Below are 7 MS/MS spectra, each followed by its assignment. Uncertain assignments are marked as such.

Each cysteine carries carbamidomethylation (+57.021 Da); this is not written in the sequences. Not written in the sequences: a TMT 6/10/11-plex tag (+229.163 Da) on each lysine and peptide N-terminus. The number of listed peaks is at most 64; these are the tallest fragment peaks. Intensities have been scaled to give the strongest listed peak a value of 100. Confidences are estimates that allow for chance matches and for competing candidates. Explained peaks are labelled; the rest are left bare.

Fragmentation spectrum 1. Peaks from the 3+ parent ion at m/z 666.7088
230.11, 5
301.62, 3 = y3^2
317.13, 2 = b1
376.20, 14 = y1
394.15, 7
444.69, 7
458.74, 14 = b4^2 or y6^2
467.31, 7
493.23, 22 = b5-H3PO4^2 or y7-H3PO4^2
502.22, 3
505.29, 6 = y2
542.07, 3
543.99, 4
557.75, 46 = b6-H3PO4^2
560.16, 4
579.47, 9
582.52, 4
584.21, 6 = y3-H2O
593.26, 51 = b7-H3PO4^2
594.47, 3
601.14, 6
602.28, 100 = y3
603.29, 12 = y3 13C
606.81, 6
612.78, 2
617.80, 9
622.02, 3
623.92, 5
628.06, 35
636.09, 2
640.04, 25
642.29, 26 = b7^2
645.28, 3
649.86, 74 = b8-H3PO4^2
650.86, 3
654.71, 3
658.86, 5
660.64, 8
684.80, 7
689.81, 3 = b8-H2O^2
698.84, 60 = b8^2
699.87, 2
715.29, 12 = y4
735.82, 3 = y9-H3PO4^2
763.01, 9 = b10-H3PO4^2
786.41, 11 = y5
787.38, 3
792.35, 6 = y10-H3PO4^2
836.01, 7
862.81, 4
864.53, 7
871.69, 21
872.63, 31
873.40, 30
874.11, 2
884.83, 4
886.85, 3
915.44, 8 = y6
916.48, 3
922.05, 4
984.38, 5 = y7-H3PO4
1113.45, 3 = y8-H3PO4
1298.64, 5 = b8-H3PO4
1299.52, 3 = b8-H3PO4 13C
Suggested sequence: SLKES[+79.9663]EALPEK, probability 90%; S[+79.9663]LKESEALPEK, probability 10%
Bond coverage: 7 of 10
Protein match: Caveolae-associated protein 1 (CAVIN1, Q6NZI2)
Observed mass: 1997.105 Da
Stretches of unproven order: L2-S5

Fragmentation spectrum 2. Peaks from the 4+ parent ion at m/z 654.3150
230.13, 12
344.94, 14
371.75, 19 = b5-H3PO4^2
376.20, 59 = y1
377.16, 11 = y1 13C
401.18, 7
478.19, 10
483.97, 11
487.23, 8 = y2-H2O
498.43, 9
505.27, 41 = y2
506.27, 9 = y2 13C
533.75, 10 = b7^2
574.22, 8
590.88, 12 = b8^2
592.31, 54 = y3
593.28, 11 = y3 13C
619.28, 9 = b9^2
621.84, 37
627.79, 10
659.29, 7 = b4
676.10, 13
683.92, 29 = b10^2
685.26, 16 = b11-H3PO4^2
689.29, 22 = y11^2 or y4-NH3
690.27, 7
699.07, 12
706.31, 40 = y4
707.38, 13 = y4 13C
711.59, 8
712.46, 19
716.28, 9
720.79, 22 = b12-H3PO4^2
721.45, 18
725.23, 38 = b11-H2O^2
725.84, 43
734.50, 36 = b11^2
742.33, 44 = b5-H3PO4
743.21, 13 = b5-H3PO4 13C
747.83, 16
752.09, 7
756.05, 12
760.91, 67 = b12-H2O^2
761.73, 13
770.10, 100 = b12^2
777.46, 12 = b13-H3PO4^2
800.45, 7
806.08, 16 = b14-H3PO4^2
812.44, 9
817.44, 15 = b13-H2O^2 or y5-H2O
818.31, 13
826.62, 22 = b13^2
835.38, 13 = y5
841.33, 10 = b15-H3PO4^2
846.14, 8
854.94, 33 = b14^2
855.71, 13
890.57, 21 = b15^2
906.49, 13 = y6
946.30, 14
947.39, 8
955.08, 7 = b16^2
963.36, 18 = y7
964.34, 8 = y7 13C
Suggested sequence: TGRDT[+79.9663]PENGETAIGAENSEK, probability 95%; T[+79.9663]GRDTPENGETAIGAENSEK, probability 5%
Bond coverage: 14 of 19
Protein match: Formin-binding protein 4 (FNBP4, Q8N3X1)
Observed mass: 2613.231 Da
Stretches of unproven order: T1-D4, T5-E7

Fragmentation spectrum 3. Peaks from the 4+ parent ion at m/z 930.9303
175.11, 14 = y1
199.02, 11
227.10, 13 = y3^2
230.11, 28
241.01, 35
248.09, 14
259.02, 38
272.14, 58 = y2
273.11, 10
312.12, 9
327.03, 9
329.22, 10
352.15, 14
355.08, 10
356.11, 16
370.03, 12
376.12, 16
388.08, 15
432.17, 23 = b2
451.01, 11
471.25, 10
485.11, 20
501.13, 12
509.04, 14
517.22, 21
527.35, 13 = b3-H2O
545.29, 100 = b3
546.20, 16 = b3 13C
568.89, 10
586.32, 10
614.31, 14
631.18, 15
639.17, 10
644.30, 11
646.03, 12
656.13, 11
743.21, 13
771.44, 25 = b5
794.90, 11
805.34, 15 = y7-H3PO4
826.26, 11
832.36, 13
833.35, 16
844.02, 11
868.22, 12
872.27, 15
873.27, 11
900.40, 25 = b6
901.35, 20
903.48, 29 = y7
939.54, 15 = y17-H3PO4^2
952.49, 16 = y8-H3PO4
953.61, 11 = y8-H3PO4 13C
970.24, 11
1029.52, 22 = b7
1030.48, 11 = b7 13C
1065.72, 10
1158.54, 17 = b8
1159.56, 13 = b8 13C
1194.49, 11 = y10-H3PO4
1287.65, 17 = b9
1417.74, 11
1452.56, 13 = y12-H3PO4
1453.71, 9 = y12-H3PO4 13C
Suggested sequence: TTIPEEEEEEEEAAGVVVEEELFHQQGT[+79.9663]PR, probability 99%
Bond coverage: 11 of 29
Protein match: Lamin-B1 (LMNB1, P20700)
Observed mass: 3719.692 Da
Stretches of unproven order: T1-T2, P4-E5, E10-F23, H24-G27

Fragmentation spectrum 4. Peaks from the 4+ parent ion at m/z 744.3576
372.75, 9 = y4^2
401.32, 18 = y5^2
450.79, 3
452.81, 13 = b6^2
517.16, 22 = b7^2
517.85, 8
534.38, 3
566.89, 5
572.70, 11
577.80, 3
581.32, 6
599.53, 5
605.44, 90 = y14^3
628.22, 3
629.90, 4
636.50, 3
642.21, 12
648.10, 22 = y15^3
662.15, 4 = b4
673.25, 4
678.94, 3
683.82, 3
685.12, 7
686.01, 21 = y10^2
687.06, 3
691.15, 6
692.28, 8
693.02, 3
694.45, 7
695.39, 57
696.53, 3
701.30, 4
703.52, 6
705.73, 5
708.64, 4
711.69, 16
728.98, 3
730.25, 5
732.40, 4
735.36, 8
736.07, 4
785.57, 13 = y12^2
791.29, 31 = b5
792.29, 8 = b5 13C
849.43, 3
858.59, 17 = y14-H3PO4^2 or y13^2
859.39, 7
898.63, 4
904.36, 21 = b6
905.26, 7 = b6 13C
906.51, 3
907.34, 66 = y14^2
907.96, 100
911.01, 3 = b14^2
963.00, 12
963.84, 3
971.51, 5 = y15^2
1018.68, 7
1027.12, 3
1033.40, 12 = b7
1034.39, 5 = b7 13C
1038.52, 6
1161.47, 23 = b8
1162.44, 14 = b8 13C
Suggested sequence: EESSELEQPFAQDTSS[+79.9663]VGPDRK, probability 70%; EESSELEQPFAQDTS[+79.9663]SVGPDRK, probability 30%
Observed mass: 2973.401 Da

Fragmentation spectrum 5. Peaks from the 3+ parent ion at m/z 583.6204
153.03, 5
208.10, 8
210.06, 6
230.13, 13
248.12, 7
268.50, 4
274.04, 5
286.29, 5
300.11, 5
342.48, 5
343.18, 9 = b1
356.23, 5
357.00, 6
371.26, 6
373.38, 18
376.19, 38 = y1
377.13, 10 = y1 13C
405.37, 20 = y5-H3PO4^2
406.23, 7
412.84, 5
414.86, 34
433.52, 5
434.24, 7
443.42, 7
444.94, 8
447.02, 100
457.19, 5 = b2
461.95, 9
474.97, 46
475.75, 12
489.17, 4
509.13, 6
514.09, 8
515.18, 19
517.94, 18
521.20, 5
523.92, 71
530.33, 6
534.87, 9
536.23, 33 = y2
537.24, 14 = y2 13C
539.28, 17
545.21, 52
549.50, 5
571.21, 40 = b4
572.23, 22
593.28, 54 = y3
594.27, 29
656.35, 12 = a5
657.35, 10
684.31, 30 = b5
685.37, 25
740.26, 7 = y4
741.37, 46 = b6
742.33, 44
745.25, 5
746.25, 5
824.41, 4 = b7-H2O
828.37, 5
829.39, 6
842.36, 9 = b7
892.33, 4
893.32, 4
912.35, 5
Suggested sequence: LNGGLGTS[+79.9663]M[+15.9949]GCK, probability 90%; LNGGLGT[+79.9663]SM[+15.9949]GCK, probability 5%
Bond coverage: 10 of 11
Protein match: UTP--glucose-1-phosphate uridylyltransferase (UGP2, Q16851)
Observed mass: 1747.839 Da
Stretches of unproven order: none

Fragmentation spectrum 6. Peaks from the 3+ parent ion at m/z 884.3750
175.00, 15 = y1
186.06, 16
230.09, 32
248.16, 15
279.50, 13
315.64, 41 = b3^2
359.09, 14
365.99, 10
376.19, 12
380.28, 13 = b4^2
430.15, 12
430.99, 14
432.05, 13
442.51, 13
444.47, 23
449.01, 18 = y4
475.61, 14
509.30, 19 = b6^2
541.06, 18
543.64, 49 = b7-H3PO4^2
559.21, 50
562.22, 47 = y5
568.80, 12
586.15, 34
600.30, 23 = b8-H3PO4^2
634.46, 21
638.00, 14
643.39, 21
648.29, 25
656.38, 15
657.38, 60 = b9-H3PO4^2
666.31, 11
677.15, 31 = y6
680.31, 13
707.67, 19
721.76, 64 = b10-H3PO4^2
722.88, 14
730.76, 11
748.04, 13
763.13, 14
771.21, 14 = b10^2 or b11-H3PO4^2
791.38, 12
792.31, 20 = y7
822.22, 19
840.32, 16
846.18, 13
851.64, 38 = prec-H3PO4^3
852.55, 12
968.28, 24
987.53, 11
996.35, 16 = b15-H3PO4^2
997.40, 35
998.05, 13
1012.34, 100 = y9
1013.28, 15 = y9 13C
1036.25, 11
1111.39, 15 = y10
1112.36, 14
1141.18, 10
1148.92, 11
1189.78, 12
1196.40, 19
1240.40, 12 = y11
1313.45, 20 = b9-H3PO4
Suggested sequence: REDEEES[+79.9663]LNEVGYDDIGGCR, probability 99%
Bond coverage: 11 of 19
Protein match: Transitional endoplasmic reticulum ATPase (VCP, P55072)
Observed mass: 2650.103 Da
Stretches of unproven order: R1-D3, S7-N9, G12-Y13, G17-C19

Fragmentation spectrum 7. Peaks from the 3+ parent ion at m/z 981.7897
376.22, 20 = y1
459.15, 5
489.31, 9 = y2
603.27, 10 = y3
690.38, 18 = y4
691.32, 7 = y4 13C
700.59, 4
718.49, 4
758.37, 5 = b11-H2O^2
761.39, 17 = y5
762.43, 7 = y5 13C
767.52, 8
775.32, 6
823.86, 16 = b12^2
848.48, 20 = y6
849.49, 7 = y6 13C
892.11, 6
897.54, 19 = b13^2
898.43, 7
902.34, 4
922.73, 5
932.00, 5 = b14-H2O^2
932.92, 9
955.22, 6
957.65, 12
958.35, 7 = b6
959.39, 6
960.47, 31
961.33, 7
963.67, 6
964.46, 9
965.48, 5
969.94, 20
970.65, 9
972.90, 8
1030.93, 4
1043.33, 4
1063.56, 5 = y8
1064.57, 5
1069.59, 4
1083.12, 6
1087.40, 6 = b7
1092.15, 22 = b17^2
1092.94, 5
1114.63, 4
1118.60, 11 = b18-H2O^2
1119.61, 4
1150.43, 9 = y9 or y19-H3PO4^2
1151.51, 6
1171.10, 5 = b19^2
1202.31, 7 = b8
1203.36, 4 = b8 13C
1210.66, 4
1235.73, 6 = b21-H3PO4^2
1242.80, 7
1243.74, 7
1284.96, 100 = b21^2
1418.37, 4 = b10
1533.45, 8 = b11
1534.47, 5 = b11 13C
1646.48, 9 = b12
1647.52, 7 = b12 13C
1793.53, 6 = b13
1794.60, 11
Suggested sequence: GLFS[+79.9663]DEEDSEDLFSSQSASNLK, probability 98%
Bond coverage: 14 of 21
Protein match: WASH complex subunit 2C (WASHC2C, Q9Y4E1)
Observed mass: 2942.347 Da
Stretches of unproven order: G1-E6, S9-E10, S15-Q16

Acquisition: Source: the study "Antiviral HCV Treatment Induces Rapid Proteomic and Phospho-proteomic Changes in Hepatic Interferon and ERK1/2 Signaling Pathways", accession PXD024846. Species sampled: Homo sapiens. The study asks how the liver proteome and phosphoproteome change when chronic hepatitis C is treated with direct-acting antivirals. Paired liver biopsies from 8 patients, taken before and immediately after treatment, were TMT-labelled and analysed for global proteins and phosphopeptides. The experiment used Orbitrap Fusion as its mass spectrometer. MS2 resolution: low (0.5 m/z tolerance).